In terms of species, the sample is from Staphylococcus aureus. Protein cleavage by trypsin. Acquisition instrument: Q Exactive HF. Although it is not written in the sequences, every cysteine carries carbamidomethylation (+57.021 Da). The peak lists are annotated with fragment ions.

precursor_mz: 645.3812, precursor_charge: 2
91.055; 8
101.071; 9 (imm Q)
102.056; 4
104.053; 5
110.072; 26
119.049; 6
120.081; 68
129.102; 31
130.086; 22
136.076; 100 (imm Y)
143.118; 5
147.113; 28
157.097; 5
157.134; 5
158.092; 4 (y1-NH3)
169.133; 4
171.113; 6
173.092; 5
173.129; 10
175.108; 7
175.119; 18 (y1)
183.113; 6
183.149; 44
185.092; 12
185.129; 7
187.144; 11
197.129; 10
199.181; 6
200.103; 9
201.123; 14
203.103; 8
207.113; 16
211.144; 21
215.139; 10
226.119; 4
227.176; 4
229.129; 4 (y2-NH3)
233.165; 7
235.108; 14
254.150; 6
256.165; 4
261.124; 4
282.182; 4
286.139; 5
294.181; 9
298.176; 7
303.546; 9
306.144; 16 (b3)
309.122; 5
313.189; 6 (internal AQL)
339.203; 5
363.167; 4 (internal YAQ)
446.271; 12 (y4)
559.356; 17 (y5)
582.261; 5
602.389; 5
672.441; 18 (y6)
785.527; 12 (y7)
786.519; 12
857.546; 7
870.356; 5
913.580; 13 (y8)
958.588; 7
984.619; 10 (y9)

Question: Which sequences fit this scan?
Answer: AAYAQLLLSIAR (high, 99%)

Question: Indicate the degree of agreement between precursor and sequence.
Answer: Calculated m/z: 645.3824; error: -1.9 ppm.

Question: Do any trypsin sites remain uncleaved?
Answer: There are none.

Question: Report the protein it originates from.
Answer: Teichoic acid export ATP-binding protein TagH (tagH_2, A0AAN1ZRP9), residues 142 to 153 (not unique: other genes encoding it, 5).